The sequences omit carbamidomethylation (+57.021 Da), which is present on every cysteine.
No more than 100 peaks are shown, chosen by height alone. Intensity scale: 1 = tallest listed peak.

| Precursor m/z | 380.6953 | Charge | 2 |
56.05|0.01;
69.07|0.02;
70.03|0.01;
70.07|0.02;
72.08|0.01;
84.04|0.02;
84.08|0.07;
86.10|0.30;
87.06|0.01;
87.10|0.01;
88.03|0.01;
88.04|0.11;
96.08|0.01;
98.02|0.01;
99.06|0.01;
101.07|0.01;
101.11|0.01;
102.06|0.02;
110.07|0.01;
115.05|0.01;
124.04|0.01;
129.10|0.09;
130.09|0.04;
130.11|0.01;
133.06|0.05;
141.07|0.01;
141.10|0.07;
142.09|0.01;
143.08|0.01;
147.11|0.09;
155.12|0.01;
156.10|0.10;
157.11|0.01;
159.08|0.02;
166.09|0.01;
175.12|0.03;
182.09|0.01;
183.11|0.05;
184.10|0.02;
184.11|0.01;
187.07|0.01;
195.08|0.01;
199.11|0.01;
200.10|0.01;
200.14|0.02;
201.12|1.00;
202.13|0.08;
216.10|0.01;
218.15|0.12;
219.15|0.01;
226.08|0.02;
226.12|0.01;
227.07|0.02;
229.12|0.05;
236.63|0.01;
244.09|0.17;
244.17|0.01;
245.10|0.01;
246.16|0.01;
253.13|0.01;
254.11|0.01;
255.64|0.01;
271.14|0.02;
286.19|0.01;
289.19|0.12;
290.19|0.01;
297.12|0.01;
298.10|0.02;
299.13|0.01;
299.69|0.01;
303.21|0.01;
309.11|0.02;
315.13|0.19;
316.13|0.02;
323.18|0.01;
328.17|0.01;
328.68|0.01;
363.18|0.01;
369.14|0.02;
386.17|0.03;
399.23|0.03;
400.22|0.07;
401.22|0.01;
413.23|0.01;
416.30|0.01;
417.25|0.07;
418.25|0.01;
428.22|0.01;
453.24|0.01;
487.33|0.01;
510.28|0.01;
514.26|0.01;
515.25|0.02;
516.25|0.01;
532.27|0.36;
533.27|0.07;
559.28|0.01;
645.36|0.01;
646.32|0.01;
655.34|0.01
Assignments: 84.04 is imm. Q-NH3, 84.08 is imm. K-NH3, 86.10 is imm. L/I, 87.10 is imm. L/I isotope, 88.04 is a1, 101.07 is imm. Q, 101.11 is imm. K, 129.10 is y1-H2O, 130.09 is y1-NH3, 130.11 is y1-H2O isotope, 143.08 is internal AA, 147.11 is y1, 200.10 is internal QA, 200.14 is y2-H2O, 201.12 is a2, 202.13 is a2 isotope, 216.10 is internal DQ-CO, 218.15 is y2, 219.15 is y2 isotope, 229.12 is b2, 244.09 is internal DQ, 245.10 is internal DQ isotope, 271.14 is internal QAA, 289.19 is y3, 290.19 is y3 isotope, 315.13 is internal DQA, 316.13 is internal DQA isotope, 323.18 is y6++, 386.17 is internal DQAA, 399.23 is y4-H2O, 400.22 is y4-NH3, 401.22 is y4-NH3 isotope, 417.25 is y4, 418.25 is y4 isotope, 514.26 is y5-H2O, 515.25 is y5-NH3, 516.25 is y5-NH3 isotope, 532.27 is y5, 533.27 is y5 isotope, 645.36 is y6
Assignment: DIDQAAK
Estimated confidence: confident, 99%
Calculated monoisotopic mass: 759.3763 Da
Bond coverage: 6 of 6
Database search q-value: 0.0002
From protein: ATPase protein 9 (MEDL_25008, A0A8S3RS49)
Protein positions: 111-117
Taxon: Mytilus edulis
Neutral mass: 759.376 Da
Order not fixed by the main ion series: none

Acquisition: Organism(s): Mytilus edulis. Sample conditions: material: digestive gland mitochondria; extract: phosphoprotein enrichment; treatment: normoxic control. The digest was prepared with trypsin. The measurements were made on Q Exactive.